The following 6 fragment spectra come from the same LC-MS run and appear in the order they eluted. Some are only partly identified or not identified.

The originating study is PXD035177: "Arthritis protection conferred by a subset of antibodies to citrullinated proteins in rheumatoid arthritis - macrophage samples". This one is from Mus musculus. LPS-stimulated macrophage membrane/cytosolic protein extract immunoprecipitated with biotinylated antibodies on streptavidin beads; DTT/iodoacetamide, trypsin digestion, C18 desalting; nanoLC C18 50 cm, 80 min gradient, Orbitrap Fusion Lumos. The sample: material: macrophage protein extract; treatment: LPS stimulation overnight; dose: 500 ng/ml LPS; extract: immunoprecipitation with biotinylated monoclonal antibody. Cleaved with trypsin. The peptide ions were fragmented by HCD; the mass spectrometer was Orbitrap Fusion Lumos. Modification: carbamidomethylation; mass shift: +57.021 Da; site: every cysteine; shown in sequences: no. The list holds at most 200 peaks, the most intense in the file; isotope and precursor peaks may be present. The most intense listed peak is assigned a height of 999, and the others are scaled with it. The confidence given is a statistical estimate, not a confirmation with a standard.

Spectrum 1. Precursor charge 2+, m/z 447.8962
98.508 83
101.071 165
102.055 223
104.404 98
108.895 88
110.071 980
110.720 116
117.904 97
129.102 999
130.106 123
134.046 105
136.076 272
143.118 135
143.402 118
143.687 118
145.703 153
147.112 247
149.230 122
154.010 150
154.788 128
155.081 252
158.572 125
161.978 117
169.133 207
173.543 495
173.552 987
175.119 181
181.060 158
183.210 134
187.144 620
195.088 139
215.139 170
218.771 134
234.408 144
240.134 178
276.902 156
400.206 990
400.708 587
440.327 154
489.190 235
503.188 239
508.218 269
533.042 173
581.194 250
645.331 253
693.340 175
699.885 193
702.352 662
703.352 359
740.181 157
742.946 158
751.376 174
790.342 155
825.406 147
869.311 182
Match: none found
Observed mass: 893.778 Da

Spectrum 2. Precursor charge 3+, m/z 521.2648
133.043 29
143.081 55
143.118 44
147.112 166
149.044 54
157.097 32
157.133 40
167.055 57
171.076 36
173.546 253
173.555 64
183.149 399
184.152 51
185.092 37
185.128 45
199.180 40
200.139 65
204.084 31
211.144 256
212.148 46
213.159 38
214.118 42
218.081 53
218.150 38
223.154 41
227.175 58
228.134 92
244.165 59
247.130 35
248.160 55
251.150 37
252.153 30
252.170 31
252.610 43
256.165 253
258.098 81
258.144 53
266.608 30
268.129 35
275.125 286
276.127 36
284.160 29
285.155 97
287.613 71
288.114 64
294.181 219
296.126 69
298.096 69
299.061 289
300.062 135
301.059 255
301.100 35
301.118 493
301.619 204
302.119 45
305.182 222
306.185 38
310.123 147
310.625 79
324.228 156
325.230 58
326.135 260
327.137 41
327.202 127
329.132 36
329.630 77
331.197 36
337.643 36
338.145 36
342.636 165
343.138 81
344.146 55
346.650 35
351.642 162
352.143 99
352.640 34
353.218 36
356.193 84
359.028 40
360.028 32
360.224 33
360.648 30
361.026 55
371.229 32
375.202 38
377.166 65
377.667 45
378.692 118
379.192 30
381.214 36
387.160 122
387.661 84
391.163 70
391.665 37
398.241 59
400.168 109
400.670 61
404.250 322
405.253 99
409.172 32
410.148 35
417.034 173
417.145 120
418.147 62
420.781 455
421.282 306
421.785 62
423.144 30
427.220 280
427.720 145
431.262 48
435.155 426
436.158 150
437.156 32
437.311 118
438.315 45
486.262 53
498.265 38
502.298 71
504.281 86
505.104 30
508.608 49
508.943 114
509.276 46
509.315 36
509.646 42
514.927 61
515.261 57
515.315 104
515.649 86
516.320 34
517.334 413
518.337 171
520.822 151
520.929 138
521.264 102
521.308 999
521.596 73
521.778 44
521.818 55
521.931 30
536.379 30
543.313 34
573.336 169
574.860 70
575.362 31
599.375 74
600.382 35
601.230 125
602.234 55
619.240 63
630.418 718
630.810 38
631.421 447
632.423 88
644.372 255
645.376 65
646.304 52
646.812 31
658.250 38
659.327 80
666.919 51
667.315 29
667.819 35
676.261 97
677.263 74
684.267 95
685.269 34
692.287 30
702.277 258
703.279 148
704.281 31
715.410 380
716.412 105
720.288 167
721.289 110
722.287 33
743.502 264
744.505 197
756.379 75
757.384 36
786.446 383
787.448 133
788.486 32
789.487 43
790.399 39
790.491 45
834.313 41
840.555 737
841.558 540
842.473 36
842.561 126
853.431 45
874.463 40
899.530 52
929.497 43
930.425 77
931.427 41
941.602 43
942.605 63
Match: no reliable match
Observed mass: 1560.773 Da

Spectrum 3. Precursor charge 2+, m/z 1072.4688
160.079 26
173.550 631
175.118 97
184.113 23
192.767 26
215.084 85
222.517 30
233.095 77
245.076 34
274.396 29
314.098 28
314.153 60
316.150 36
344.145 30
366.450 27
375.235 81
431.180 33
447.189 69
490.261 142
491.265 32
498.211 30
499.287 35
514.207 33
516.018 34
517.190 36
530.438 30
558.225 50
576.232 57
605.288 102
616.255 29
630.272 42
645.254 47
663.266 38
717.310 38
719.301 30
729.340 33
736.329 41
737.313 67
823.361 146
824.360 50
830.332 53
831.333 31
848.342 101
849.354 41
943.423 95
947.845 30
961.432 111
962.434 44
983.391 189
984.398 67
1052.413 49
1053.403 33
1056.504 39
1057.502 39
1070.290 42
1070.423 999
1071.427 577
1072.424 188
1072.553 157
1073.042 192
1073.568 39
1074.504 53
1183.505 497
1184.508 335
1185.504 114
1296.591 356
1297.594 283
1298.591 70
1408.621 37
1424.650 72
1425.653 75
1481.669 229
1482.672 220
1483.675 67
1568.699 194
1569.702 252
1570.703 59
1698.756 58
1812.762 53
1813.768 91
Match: no reliable match
Observed mass: 2142.923 Da

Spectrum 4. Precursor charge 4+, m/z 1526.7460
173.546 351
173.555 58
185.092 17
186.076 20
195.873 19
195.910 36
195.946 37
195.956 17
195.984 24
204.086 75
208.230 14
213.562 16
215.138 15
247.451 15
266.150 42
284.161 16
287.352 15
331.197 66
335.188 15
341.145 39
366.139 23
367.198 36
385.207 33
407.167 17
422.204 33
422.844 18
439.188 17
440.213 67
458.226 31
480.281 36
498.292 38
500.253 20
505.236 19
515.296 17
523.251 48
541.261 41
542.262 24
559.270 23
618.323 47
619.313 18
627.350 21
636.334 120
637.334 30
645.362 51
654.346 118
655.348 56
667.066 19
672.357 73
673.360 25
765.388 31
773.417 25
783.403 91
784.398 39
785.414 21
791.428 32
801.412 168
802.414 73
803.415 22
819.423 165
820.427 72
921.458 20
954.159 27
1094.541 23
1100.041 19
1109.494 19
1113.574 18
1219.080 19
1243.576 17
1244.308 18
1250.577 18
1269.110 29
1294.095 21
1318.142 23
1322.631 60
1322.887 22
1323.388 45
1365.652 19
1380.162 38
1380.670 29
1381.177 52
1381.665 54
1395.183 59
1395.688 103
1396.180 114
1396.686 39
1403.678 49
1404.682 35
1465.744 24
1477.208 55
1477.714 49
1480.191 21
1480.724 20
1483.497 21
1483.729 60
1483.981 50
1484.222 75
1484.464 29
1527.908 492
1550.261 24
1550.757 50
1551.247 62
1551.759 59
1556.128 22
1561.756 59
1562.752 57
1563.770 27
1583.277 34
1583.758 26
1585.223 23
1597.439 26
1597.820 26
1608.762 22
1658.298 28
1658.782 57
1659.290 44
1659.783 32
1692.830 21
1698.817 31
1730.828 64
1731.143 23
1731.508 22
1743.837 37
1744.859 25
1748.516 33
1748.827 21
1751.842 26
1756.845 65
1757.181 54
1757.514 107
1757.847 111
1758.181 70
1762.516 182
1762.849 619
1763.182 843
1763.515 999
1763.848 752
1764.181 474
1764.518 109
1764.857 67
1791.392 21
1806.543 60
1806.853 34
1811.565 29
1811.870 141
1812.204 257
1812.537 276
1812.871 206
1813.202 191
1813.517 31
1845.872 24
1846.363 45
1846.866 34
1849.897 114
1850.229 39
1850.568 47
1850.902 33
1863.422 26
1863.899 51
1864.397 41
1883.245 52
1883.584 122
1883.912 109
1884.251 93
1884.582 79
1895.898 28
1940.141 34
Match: unknown
Observed mass: 6102.955 Da

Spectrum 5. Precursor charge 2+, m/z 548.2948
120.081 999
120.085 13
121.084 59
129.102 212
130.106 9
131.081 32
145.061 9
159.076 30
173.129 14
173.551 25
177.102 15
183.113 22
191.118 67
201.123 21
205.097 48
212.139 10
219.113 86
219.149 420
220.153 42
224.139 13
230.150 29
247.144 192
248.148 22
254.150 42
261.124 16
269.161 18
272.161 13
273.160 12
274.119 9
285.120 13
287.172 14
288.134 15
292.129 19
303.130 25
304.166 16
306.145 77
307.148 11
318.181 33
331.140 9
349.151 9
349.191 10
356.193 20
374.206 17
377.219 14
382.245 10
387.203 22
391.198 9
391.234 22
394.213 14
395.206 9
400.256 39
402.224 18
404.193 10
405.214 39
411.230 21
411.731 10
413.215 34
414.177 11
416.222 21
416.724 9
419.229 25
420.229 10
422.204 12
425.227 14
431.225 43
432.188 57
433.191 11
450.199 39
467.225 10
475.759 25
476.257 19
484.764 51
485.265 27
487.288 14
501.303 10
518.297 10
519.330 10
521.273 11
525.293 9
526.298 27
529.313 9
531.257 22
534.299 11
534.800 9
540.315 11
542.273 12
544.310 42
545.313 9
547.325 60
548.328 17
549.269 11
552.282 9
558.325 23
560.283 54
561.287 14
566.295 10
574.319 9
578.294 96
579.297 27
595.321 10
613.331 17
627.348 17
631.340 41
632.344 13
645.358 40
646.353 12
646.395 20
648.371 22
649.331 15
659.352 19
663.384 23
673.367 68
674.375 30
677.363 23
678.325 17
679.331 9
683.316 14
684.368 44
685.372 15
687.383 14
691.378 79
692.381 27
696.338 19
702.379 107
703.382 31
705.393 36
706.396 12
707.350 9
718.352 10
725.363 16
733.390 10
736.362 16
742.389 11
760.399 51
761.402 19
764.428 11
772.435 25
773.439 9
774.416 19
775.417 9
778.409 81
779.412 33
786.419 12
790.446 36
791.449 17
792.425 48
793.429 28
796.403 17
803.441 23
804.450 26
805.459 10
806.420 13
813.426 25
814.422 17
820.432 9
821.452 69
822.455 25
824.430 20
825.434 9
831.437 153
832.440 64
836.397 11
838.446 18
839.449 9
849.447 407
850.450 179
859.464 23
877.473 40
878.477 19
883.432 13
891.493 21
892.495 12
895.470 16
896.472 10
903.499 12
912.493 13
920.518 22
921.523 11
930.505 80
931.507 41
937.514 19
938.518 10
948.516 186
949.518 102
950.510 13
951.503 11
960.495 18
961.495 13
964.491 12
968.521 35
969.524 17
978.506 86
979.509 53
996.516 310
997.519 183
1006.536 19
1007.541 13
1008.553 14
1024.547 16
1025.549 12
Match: unidentified
Observed mass: 1094.575 Da

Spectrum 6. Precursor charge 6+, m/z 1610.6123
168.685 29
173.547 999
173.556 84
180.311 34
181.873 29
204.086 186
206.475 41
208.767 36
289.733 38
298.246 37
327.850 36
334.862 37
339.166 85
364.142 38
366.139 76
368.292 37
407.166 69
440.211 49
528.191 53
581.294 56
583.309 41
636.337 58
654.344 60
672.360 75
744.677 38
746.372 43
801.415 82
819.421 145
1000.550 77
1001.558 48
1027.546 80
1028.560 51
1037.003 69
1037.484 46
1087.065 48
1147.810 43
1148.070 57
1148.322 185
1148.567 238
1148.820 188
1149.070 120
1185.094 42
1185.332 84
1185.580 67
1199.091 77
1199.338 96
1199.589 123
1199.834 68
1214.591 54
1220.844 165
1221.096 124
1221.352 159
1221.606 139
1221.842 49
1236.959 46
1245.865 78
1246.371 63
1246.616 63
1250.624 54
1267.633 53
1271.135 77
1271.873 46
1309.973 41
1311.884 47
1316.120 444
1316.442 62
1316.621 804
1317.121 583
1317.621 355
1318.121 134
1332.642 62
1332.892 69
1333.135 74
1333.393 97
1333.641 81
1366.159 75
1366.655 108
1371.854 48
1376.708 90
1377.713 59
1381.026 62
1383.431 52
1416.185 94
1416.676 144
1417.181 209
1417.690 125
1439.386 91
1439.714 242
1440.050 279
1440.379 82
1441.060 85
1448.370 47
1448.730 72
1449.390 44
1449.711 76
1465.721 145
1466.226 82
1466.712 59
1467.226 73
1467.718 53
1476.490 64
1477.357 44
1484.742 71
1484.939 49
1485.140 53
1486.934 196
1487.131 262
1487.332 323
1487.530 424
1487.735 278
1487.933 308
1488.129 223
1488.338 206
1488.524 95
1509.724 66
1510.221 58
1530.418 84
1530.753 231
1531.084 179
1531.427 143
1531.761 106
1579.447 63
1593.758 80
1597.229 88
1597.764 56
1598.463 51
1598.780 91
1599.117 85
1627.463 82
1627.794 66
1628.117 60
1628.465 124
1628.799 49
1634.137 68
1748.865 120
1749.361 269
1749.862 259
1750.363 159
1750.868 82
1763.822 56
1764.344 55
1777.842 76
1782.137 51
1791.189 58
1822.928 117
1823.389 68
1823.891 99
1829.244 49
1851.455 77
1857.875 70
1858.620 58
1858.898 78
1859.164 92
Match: none found
Observed mass: 9657.630 Da